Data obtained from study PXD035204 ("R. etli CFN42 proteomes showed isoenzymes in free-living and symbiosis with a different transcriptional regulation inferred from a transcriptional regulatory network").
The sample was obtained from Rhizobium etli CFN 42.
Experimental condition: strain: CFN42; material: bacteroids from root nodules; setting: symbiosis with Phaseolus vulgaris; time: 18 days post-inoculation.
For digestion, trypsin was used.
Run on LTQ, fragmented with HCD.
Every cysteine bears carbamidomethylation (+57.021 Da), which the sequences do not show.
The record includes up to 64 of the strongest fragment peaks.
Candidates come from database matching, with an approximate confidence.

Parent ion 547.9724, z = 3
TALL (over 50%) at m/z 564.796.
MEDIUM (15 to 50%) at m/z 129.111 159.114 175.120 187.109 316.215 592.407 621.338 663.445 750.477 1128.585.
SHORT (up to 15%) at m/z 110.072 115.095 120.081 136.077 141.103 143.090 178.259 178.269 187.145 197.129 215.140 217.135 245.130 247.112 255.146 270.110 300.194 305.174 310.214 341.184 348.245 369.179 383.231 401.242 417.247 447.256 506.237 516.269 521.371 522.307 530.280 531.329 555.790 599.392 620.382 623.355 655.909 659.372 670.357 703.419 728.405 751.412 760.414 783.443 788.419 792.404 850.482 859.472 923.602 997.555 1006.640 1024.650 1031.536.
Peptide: SVITLPGDVHTALYR (0.99)
Modifications: none; Monoisotopic mass: 1640.8886 Da; Mass error: +4.1 ppm; Protein's organism: Rhizobium etli; Neutral mass: 1640.895 Da; Order not shown by the fragments: S1-V2, G7-V9, A12-Y14
Peak assignments: 110.072: imm. H, 136.077: imm. Y, 159.114: a2, 175.120: y1, 187.109: b2, 187.145: int. IT-CO, 197.129: int. IT-H2O, 215.140: int. IT, 270.110: int. PGD, 300.194: b3, 369.179: int. PGDV, 383.231: b4-H2O, 401.242: b4, 506.237: int. PGDVH, 516.269: y9++, 522.307: y4, 555.790: y10-H2O++, 564.796: y10++, 621.338: y11++, 623.355: y5, 728.405: y13++, 760.414: y6, 1031.536: y9, 1128.585: y10